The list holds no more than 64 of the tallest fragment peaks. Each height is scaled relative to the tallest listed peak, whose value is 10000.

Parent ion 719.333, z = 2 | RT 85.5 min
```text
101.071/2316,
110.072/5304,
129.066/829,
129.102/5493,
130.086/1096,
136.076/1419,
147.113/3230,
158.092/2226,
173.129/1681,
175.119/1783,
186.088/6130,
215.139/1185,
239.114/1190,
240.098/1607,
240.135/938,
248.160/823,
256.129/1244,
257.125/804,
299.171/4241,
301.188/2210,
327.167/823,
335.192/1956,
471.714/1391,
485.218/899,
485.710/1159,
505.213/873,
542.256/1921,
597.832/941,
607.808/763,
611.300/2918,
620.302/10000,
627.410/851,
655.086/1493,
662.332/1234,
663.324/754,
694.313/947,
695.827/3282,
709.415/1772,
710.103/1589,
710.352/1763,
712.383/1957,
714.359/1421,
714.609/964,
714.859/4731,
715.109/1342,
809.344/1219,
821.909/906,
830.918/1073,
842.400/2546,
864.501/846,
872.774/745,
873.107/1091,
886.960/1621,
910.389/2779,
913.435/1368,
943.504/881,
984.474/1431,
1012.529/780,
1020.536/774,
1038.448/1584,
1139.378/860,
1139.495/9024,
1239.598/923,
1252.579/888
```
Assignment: NAITQTDNEFER
Reliability: 0.99
Calculated monoisotopic mass: 1436.6532 Da
Cleavages seen: 7 of 11
From protein: Structural maintenance of chromosomes protein 5 (SMC5, Q7YU66)
Residues: 634-645
Protein's organism: Drosophila melanogaster
Precursor neutral mass: 1436.651 Da
Matched peaks:
ion	m/z
immonium Q	101.071
a2	158.092
y1	175.119
b2	186.088
b3	299.171
y5	694.313
y6	809.344
y7	910.389
y8	1038.448
y9	1139.495
y10	1252.579

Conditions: Derived from Drosophila melanogaster. Conditions of this sample: strain: S2R+; material: cells; genotype: control knockdown (lacZ dsRNA). Protein digestion was performed with trypsin. Acquisition: HCD on Q Exactive Plus.